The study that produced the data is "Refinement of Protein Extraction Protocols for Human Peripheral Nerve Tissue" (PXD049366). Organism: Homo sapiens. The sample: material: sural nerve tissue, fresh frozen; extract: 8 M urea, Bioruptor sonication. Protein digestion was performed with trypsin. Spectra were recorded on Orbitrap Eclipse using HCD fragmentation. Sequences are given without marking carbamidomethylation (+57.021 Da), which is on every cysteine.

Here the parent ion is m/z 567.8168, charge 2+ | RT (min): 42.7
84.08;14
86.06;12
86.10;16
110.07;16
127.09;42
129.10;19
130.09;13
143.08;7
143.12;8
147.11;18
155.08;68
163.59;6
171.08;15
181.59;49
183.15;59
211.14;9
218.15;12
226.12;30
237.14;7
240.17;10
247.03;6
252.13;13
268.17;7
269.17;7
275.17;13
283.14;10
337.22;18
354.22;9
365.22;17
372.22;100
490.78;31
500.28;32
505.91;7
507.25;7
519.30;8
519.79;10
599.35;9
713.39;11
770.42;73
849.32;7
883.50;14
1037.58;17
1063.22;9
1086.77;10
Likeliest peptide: PGPIGNVGAPGAK, very high, 99%
Modified residues: none | Molecular formula: C50H83N15O15 | Calculated monoisotopic mass: 1133.6193 Da | From protein: Collagen alpha-1(I) chain (COL1A1, P02452) | Residues: 850-862 | Protein's organism: Homo sapiens
Fragment matches: 372.22 is y4, 770.42 is y9, 155.08 is b2, 183.15 is int(PI-CO), 127.09 is a2, 500.28 is y6, 490.78 is y11²⁺, 226.12 is int(GAP), 129.10 is y1-H2O, 337.22 is a4, 147.11 is y1, 1037.58 is y12, 365.22 is b4, 86.10 is imm L/I, 84.08 is imm K-NH3, 883.50 is y10, 252.13 is b3, 275.17 is y3, 130.09 is y1-NH3, 218.15 is y2, 713.39 is y8, 283.14 is int(GAPG), 519.79 is y12²⁺ isotope, 599.35 is y7, 354.22 is y4-H2O, 211.14 is int(PI), 519.30 is y12²⁺, 268.17 is int(GPI)